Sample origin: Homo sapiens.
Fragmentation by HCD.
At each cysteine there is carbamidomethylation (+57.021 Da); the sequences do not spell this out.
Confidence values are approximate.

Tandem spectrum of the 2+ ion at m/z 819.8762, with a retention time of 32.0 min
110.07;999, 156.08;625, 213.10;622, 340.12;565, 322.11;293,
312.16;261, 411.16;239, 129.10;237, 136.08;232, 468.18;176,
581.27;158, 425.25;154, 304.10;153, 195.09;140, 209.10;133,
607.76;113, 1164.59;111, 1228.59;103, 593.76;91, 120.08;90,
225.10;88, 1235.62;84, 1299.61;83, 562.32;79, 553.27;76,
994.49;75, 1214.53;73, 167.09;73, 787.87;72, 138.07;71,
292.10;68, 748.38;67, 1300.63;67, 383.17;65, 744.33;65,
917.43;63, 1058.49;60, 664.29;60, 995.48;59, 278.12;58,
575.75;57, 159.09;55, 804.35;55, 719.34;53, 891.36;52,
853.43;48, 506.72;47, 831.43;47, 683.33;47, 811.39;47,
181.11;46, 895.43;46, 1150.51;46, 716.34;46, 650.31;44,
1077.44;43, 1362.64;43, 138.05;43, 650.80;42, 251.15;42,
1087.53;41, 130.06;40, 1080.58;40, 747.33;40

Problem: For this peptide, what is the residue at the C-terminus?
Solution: Histidine [H].

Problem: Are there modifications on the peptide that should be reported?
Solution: Yes, oxidation on M8.

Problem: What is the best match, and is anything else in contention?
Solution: DSHAGLYM(ox)WHLVGH 0.99

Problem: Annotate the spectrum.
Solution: 110.07 imm H, 156.08 y1, 213.10 y2, 340.12 b3, 322.11 b3-H2O, 312.16 y3, 411.16 b4, 136.08 imm Y, 468.18 b5, 581.27 b6, 425.25 y4, 195.09 y2-H2O, 209.10 internal HA, 607.76 b10(2+), 1164.59 y10-CH4SO, 1228.59 y10, 225.10 internal SH, 1235.62 y11-CH4SO, 553.27 a6, 994.49 y8-CH4SO, 787.87 precursor-CH4SO(2+), 138.07 y1-H2O, 748.38 y6, 383.17 a4, 744.33 b7, 1058.49 y8, 664.29 b11(2+), 159.09 imm W, 891.36 b8, 831.43 y7-CH4SO, 181.11 internal HA-CO, 895.43 y7, 1150.51 b10-CH4SO, 716.34 a7, 650.31 y11(2+), 1077.44 b9, 251.15 internal HL